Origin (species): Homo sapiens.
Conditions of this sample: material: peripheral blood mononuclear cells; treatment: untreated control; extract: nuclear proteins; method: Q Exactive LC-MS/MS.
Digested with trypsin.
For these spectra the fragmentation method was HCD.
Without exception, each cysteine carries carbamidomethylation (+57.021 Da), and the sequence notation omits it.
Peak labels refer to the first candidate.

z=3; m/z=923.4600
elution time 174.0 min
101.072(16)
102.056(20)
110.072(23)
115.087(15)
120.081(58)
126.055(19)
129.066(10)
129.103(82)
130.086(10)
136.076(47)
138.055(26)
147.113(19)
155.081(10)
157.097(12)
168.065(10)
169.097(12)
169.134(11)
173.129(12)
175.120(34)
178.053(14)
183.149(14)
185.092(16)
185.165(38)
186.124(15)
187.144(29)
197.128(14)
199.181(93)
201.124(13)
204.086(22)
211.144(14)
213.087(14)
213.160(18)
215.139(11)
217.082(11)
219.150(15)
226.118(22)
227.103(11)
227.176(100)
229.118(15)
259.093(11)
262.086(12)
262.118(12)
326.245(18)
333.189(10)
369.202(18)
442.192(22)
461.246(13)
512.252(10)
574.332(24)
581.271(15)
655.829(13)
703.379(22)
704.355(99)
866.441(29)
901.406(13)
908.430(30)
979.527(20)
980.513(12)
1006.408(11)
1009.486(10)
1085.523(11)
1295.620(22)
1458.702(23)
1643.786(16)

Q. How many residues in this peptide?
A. Its length is 24 residues.

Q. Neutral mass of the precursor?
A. In daltons, 2767.358, from (m/z − 1.00728) × 3.

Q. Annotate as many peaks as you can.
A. y1 (175.120); y3 (333.189); y4 (461.246); y5 (574.332); y6 (703.379); y7 (866.441); y8 (979.527); y11 (1295.620); y12 (1458.702); y14 (1643.786); b2 (227.176); b3 (326.245); y17-17^2+ (1009.486); a2 (199.181); int GGM(ox) (262.086); int FGG (262.118); int YGKY (512.252); Q immonium (101.072); E immonium (102.056); F immonium (120.081); Y immonium (136.076)

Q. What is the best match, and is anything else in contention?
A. LLVFGGM(ox)VEYGKYSNDLYELQASR
Estimated confidence: confident, 99%
Could also be: none

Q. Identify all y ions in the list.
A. y1, y3, y4, y5, y6, y7, y8, y11, y12 and y14.

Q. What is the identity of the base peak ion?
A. You are looking at b2 at m/z 227.176, which corresponds to the first 2 residues (LL), charge 1+.

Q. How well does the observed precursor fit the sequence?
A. The computed m/z is 923.4582; the error is therefore +2.0 ppm.